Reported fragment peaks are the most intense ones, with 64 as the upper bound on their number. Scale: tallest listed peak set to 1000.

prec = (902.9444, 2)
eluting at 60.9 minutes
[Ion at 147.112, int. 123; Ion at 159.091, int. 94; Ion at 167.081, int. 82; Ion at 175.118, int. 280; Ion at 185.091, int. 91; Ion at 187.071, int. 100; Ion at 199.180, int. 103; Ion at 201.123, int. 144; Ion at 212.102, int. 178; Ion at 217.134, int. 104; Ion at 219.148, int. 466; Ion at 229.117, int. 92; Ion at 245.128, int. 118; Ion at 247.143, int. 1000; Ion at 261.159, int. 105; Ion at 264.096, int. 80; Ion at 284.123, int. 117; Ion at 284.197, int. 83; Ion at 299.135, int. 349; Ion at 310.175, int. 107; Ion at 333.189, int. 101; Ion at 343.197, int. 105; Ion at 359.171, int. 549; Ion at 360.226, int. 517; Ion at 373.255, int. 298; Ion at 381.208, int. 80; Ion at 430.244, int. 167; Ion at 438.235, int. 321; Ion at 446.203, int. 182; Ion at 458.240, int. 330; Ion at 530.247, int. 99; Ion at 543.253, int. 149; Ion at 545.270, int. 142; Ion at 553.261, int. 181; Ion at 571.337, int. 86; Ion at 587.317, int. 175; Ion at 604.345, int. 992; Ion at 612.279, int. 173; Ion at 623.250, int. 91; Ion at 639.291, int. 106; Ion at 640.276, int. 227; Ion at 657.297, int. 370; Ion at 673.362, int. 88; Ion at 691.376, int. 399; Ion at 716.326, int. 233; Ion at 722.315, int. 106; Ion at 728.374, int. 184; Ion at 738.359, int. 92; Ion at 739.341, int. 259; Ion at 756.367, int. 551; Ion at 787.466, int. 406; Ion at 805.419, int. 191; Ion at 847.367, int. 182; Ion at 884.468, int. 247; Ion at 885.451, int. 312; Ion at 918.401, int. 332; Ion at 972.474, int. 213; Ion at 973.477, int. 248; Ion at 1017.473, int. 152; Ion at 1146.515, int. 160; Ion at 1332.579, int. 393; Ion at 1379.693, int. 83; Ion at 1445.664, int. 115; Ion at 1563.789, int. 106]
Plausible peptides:
1) VFLLGEEVAMYDGAYK	confident, 99%
Mods: none; Formula: C84H125N17O25S; Precursor mass error: -0.6 ppm; Matched intensity: 31%; Cleavages seen: 13 of 15
Interpreted peaks: 147.11 = y1, 219.15 = a2, 247.14 = b2, 284.20 = int(LLG), 310.18 = y2, 360.23 = b3, 381.21 = y3, 438.24 = y4, 553.26 = y5, 716.33 = y6, 847.37 = y7, 918.40 = y8, 1017.47 = y9, 1146.52 = y10, 1332.58 = y12, 1445.66 = y13

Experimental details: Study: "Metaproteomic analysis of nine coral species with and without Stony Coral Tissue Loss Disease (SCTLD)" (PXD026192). Conditions of this sample: organism: Dichocoenia stokesii; material: coral nubbin (tissue with skeleton). The enzyme used for digestion was trypsin. Acquired on Orbitrap Fusion Lumos.